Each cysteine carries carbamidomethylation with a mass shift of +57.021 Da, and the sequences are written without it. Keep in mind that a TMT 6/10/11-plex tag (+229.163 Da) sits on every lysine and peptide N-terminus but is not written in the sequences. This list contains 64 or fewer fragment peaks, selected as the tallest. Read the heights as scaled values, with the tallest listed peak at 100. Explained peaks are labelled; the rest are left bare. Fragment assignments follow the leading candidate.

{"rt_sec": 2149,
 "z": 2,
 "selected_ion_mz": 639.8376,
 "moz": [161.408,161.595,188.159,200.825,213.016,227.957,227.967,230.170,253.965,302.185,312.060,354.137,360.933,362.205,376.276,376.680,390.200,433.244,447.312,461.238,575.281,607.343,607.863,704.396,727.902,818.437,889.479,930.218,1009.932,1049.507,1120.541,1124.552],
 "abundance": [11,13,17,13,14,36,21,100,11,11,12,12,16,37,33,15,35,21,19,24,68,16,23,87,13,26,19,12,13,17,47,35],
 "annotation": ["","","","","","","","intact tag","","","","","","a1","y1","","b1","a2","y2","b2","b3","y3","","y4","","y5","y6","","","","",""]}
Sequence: CANPCAK
How sure: 0.99
Other contenders: none close
Chemical formula: C47[13C]8H93N13[15N]2O15S2
Error: -1.5 ppm
Intensity explained: 57%
Cleavages seen: 6 of 6
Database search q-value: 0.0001
Protein's organism: Drosophila melanogaster

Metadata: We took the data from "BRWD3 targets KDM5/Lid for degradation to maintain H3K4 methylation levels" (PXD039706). In terms of species, the sample is from Drosophila melanogaster. Sample conditions: material: embryos; time: 18-24 h after egg laying; extract: anti-HA immunoprecipitation; mixed conditions: BRWD3-HA IP and Oregon-R control IP, 3 replicates each. Digested with trypsin. For these measurements the instrument was Orbitrap Fusion and fragmentation was done by HCD.